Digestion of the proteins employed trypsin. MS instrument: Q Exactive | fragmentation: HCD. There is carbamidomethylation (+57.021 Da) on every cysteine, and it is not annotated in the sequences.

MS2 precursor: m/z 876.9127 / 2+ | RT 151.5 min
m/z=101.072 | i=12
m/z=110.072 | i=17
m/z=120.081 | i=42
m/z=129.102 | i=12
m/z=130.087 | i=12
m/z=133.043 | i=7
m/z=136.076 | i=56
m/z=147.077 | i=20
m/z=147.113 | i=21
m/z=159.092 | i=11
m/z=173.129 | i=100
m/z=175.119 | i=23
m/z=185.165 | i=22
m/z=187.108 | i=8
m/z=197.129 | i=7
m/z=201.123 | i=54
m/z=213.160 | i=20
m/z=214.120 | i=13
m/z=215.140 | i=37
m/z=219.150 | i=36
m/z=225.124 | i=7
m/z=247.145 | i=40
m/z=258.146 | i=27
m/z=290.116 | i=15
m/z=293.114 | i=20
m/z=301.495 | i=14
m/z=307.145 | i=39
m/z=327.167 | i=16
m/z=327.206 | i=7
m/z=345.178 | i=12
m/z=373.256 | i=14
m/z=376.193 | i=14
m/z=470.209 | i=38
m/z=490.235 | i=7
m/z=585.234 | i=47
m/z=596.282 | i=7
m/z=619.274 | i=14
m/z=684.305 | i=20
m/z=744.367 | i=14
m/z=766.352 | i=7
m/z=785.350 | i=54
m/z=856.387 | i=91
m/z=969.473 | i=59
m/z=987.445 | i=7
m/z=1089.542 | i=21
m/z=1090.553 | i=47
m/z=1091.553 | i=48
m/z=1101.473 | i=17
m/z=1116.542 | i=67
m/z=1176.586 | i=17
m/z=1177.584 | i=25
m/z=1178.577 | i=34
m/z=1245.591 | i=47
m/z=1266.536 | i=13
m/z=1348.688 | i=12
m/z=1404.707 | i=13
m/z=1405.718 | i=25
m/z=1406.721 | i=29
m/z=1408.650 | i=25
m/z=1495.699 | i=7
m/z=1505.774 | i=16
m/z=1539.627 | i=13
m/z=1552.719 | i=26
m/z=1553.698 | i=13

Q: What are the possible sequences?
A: SLGSYEFLATVDYCK (very strong)

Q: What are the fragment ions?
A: 173.129 [a(2)] | 856.387 [y(7)] | 1116.542 [y(9)] | 969.473 [y(8)] | 136.076 [imm(Y)] | 201.123 [b(2)] | 785.350 [y(6)] | 1245.591 [y(10)] | 585.234 [y(4)] | 120.081 [imm(F)] | 307.145 [y(2)] | 470.209 [y(3)] | 258.146 [b(3)] | 1552.719 [y(13)] | 1408.650 [y(11)] | 147.113 [y(1)] | 293.114 [int YE] | 684.305 [y(5)] | 327.167 [b(4)-H2O] | 290.116 [y(2)-NH3] | 619.274 [b(6)-H2O] | 129.102 [y(1)-H2O] | 345.178 [b(4)] | 130.087 [y(1)-NH3] | 766.352 [b(7)-H2O] | 1495.699 [y(12)] | 133.043 [imm(C(cam))] | 490.235 [b(5)-H2O]

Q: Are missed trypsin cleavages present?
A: No missed sites.

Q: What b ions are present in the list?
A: b2, b3 and b4.